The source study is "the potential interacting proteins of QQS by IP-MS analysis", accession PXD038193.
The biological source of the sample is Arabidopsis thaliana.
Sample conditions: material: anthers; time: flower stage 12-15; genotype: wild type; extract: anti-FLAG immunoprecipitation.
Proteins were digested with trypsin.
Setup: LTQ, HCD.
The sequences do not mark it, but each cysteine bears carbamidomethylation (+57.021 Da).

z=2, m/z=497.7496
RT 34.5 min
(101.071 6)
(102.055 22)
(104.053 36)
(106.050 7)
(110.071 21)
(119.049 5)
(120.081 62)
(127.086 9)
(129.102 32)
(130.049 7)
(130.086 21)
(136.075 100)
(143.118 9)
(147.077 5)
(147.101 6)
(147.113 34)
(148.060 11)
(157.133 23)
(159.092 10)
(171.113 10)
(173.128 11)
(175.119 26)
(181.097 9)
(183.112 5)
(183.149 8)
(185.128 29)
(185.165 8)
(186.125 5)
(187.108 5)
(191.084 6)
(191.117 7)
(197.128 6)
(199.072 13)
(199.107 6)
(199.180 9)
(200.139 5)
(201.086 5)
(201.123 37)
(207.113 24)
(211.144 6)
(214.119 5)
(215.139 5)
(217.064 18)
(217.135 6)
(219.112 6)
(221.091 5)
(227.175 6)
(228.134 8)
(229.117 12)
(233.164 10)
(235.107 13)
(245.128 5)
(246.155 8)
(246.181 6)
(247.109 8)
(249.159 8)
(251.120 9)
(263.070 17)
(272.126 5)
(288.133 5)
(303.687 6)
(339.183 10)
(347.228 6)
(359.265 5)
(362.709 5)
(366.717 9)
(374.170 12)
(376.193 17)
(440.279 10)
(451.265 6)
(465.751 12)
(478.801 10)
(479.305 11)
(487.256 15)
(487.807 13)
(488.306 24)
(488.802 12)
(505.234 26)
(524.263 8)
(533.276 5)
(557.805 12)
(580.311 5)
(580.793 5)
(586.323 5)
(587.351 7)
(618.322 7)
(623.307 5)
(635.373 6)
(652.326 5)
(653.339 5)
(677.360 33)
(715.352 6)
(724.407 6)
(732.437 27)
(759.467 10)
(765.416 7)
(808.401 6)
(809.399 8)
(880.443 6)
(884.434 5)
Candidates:
1. M[Oxidation]DPFELVK (prob. 99%)
Chemical formula: C45H71N9O14S
Theoretical neutral mass: 993.4841 Da
Precursor mass error: +0.5 ppm
Share of listed intensity explained: 27%
Bond coverage: 6 of 7
Precursor neutral mass: 993.485 Da
Order not fixed by the main ion series: M1-D2
Fragment ions: {"imm(F)": 120.081, "imm(M)": 104.053, "y1+": 147.113, "y1-H2O+": 129.102, "y4+": 488.306, "imm(E)": 102.055, "y1-NH3+": 130.086, "b2+": 263.070, "PFEL internal": 487.256, "b2-CH4SO+": 199.072, "parent-CH4SO++": 465.751, "PFE internal": 374.170, "y6++": 366.717, "y5+": 635.373, "y2+": 246.181, "y3+": 359.265, "PFELV internal": 586.323}
Likely interfering peptide: LAMPEYLR (2+), giving y1+ 175.119, b2+ 185.128, y3+ 451.265, y4+ 580.311, y5+ 677.360, y6+ 808.401